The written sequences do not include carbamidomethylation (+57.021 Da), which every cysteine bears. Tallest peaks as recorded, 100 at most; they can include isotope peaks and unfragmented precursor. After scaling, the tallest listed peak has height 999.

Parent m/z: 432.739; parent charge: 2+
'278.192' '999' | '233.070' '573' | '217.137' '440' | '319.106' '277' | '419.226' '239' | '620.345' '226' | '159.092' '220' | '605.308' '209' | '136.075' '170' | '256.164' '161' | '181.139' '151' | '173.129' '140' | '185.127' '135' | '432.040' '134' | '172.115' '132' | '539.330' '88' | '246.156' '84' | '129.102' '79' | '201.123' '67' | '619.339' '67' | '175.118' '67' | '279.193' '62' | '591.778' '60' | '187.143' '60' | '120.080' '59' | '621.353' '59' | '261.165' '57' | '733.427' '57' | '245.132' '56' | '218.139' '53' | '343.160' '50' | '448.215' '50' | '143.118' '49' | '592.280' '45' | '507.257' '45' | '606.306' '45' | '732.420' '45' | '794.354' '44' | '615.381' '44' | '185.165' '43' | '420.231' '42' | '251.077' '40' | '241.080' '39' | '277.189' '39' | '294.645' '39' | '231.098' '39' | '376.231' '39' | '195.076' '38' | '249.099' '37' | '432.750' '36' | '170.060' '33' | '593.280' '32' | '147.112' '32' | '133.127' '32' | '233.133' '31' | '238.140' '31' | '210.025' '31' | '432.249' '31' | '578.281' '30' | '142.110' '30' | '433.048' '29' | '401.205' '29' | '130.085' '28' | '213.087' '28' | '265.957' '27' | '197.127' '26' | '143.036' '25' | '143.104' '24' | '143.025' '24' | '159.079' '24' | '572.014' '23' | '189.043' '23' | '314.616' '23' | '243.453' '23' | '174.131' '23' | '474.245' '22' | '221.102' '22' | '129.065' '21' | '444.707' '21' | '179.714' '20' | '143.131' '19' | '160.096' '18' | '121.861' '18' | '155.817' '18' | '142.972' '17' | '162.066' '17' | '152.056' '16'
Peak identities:
- y1 +R(+6), 181.14
- y2 +P, 278.19
- y4 +ND, 507.26
- y5 +I, 620.35
- y6 +I, 733.43
- b2 +MI, 245.13
- y2-NH3, 261.17
- a2, 217.14
- internal IND, 343.16
- a2 isotope, 218.14
- y2 isotope, 279.19
- y5 isotope, 621.35
Proposed peptide: MIINDPR(+6)
Confidence in the match: very high
Formula: C30[13C]6H63N11O11S | Matched intensity: 32% | Bonds covered: 5 of 6 | Observed mass: 863.463 Da | Stretches of unproven order: N4-D5

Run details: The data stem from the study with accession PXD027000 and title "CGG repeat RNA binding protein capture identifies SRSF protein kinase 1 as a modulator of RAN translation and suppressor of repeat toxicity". Biological source: Homo sapiens. Sample details: strain: HEK293T; material: cells; extract: FLAG pull-down of PP7-tagged RNA. Cleaved with trypsin. The instrument in this experiment was Orbitrap Fusion; ions were fragmented by HCD.